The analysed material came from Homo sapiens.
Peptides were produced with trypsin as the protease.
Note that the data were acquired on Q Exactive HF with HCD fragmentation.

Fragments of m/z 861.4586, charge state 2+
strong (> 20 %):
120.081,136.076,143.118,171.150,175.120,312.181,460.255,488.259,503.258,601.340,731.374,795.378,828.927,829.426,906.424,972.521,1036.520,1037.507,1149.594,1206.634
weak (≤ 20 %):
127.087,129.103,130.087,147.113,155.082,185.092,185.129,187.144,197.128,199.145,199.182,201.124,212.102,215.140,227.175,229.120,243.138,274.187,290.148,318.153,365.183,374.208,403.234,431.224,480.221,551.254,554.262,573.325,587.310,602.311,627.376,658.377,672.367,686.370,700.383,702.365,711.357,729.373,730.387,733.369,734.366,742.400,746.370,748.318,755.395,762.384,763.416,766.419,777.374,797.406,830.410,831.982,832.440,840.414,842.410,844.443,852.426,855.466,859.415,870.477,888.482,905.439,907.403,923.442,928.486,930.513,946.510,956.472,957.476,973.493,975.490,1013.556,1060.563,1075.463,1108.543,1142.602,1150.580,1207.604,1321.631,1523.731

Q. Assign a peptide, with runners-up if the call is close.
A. VVGPYGLLQPFADAM[Oxidation]K (prob. 99%)

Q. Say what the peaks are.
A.
147.113: y1
365.183: y3
480.221: y4
551.254: y5
795.378: y7
923.442: y8
1036.520: y9
1149.594: y10
1206.634: y11
1523.731: y14
762.384: y14++
199.145: b2
129.103: y1-H2O
130.087: y1-NH3
731.374: y7-CH4SO
777.374: y7-H2O
972.521: y9-CH4SO
730.387: y14-CH4SO++
171.150: a2
120.081: imm(F)
136.076: imm(Y)

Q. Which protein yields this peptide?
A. NADH-ubiquinone oxidoreductase chain 1 (MT-ND1, P03886), residues 39 to 54.

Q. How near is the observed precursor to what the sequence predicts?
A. Theoretical m/z = 861.4502, thus error = +9.8 ppm.

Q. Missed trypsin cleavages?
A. None were missed.